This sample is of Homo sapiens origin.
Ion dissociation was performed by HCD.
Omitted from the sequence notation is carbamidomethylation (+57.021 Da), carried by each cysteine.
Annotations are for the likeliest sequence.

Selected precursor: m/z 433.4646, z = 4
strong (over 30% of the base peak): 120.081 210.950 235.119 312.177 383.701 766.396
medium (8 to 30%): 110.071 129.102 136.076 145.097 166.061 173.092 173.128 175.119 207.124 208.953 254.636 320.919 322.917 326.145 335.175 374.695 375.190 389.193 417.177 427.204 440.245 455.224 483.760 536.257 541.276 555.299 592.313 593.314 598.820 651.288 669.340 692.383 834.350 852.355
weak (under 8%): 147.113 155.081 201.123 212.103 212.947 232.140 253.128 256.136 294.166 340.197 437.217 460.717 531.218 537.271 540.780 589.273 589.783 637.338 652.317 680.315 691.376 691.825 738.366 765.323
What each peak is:
imm H	110.071
imm F	120.081
internal PG	155.081
internal SL-CO	173.128
y1+	175.119
internal SL	201.123
a2+	207.124
internal PN	212.103
b2+	235.119
y6+++	256.136
y2-H2O+	294.166
y2+	312.177
b6++	326.145
y5++	335.175
internal PNK	340.197
y6-H2O++	374.695
y6-NH3++	375.190
y6++	383.701
b4+	389.193
internal PGFN[Deamidated]	417.177
y3+	427.204
y7++	440.245
internal PNKD	455.224
y8++	483.760
internal PGFN[Deamidated]N	531.218
b5+	536.257
y9++	540.780
y4+	555.299
y10-NH3++	589.783
b6+	651.288
y5-NH3+	652.317
y5+	669.340
y12-NH3++	691.825
b7+	765.323
y6+	766.396
b8-H2O+	834.350
b8+	852.355
Peptide matches: {"PHPGFN[Deamidated]NSLPNKDHR": "very likely"}
Modified residues: deamidation on N6
Theoretical neutral mass: 1729.8285 Da
Matched intensity: 69%
Backbone bonds with an ion: 12 of 14
Source protein: Kallikrein-11 (KLK11, Q9UBX7)
Position in protein: 126-140
Order not fixed by the main ion series: P1-H2, P3-G4